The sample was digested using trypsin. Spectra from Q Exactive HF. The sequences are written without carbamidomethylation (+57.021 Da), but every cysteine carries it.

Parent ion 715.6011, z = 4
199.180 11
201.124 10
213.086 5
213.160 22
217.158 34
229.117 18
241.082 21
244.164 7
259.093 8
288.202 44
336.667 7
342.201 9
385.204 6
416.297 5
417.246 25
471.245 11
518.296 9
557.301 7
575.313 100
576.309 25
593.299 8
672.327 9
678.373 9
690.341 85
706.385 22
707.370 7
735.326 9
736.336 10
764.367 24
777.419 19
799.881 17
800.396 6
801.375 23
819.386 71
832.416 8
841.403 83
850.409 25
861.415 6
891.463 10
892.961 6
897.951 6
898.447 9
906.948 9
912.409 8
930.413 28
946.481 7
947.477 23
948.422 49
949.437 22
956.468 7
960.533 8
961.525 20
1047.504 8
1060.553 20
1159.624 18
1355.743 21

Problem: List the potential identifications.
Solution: VLEETKTYPVDHDATIVEEDGTEIR
Est. probability: 99%

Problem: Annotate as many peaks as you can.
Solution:
* 288.202 = y(2)
* 417.246 = y(3)
* 518.296 = y(4)
* 575.313 = y(5)
* 690.341 = y(6)
* 819.386 = y(7)
* 948.422 = y(8)
* 1047.504 = y(9)
* 213.160 = b(2)
* 342.201 = b(3)
* 471.245 = b(4)
* 764.367 = b(13)++
* 799.881 = b(14)++
* 850.409 = b(15)++
* 906.948 = b(16)++
* 557.301 = y(5)-H2O
* 672.327 = y(6)-H2O
* 336.667 = y(6)-H2O++
* 801.375 = y(7)-H2O
* 930.413 = y(8)-H2O
* 946.481 = b(8)-H2O
* 947.477 = b(8)-NH3
* 841.403 = b(15)-H2O++
* 897.951 = b(16)-H2O++
* 898.447 = b(16)-NH3++
* 201.124 = internal VE-CO
* 229.117 = internal VE
* 241.082 = internal EE-H2O
* 259.093 = internal EE